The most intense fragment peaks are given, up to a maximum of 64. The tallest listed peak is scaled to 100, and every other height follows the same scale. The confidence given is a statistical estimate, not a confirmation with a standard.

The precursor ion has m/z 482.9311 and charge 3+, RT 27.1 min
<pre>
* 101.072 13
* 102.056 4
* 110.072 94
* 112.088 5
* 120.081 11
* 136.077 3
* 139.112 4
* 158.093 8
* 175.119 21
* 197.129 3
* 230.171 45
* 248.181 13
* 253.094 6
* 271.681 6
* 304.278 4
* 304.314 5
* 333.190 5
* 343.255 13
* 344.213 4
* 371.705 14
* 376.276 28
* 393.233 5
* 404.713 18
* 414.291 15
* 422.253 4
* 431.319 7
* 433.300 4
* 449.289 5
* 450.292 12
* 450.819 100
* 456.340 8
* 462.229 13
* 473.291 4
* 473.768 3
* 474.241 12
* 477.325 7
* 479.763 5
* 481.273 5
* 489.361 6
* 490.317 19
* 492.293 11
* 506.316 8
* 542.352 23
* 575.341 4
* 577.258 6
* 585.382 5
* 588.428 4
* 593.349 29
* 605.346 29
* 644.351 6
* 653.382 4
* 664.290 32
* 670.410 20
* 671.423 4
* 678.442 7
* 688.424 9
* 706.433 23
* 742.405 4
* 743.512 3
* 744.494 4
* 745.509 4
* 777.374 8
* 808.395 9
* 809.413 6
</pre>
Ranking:
  [TMT6plex]-LAQQISDEASR, 99%
Precursor mass error: +2.6 ppm
Intensity explained: 28%
Bond coverage: 9 of 10
Protein match: ubiquitinyl hydrolase 1 (Usp9x, A0A0G2K2C7)
Position in protein: 1226-1236
Taxon: Rattus norvegicus
Observed mass: 1445.771 Da
Fragment assignments: 175.119 is y1, 333.190 is y3, 462.229 is y4, 577.258 is y5, 664.290 is y6, 777.374 is y7, 343.255 is b1, 414.291 is b2, 542.352 is b3, 670.410 is b4, 158.093 is y1-NH3, 653.382 is b4-NH3, 101.072 is immonium Q, 102.056 is immonium E, 112.088 is immonium R-NH3, 230.171 is cleaved tag

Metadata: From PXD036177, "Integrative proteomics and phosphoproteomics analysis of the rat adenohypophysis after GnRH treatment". The analysed material came from Rattus norvegicus. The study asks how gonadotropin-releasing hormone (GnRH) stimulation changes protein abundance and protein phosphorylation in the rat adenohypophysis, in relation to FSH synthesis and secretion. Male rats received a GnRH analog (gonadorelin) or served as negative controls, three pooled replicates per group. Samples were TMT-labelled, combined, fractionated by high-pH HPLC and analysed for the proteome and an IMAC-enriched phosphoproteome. The proteins had been digested by trypsin. Fragmentation by HCD; spectra measured on Q Exactive HF.